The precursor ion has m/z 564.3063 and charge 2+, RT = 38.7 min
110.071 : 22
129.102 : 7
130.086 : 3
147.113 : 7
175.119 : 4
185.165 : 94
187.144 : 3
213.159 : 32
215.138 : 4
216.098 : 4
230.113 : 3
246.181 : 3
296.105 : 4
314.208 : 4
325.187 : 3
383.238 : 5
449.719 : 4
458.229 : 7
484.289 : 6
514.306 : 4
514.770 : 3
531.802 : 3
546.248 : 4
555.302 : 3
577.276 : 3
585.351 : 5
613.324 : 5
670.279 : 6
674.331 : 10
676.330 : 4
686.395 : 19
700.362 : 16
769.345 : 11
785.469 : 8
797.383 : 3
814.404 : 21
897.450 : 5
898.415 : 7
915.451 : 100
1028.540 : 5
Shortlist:
  VITNSETHVK (99%)
Modifications: none
Bonds covered: 9 of 9
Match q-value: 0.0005
Neutral mass: 1126.598 Da
Order not shown by the fragments: none
Identified fragments: 110.071 is H immonium, 129.102 is y1-H2O, 130.086 is y1-NH3, 147.113 is y1, 185.165 is a2, 187.144 is int IT-CO, 213.159 is b2, 215.138 is int IT, 216.098 is int TN, 246.181 is y2, 314.208 is b3, 383.238 is y3, 449.719 is y8-NH3++, 458.229 is y8++, 484.289 is y4, 514.770 is y9++, 555.302 is p-H2O++, 613.324 is y5, 700.362 is y6, 797.383 is y7-NH3, 814.404 is y7, 897.450 is y8-H2O, 898.415 is y8-NH3, 915.451 is y8, 1028.540 is y9

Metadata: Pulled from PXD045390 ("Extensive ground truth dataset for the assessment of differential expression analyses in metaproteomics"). The proteins underwent trypsin digestion. The spectra come from Orbitrap Exploris 480, and fragmentation was by HCD.